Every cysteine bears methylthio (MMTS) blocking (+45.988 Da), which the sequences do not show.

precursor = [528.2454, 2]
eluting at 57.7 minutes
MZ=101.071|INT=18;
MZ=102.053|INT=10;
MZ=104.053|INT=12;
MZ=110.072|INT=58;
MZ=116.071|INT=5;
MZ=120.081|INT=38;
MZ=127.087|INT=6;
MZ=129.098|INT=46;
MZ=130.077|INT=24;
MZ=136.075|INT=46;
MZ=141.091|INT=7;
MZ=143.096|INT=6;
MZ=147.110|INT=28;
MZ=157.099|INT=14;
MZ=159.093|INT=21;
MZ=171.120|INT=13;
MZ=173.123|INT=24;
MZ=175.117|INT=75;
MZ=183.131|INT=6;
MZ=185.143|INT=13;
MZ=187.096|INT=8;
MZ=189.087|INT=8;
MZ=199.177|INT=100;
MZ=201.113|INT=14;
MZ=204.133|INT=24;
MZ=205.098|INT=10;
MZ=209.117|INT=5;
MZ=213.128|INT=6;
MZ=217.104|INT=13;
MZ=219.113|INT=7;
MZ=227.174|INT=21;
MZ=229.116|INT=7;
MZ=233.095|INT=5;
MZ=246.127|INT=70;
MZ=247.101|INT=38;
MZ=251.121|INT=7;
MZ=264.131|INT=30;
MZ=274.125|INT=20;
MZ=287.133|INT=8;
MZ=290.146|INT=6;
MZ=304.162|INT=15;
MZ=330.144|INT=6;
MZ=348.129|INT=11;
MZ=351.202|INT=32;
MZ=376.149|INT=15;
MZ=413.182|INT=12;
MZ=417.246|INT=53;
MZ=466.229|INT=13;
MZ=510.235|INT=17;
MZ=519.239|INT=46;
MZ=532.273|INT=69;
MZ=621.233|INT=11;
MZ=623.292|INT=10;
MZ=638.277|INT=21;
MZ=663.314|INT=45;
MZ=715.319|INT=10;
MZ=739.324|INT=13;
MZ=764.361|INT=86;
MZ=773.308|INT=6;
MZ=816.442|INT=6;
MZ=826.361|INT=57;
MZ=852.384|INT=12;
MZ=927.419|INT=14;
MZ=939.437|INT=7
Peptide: QYTMDLER, probability 99%
Formula: C44H70N12O16S
Monoisotopic mass: 1054.4753 Da
Share of listed intensity explained: 37%
Bond coverage: 7 of 7
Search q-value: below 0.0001
Protein match: UDP-N-acetylglucosamine--peptide N-acetylglucosaminyltransferase 110 kDa subunit (OGT, A0A8V0YYY4)
Position in protein: 1010-1017
Organism: Gallus gallus
Residues the ladder does not order: none
Annotation: 101.071: a1; 104.053: Imm-M; 136.075: Imm-Y; 175.117: y1; 264.131: a2; 287.133: y2-NH3; 304.162: y2; 376.149: b3-NH3; 417.246: y3; 519.239: p-H2O²⁺; 532.273: y4; 621.233: b5-H2O; 663.314: y5; 764.361: y6; 927.419: y7
Another precursor seems to contribute: LLSTGDDFGK (2+, m/z 526.77): 204.133: y2; 227.174: b2; 351.202: y3; 466.229: y4; 638.277: y6; 739.324: y7; 826.361: y8; 939.437: y9

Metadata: The analysed material came from Gallus gallus. Recorded for this sample: strain: specific-pathogen-free White Leghorn; material: spleen; time: 4 days post-infection. Proteins were proteolysed with trypsin. The instrument used was Q Exactive.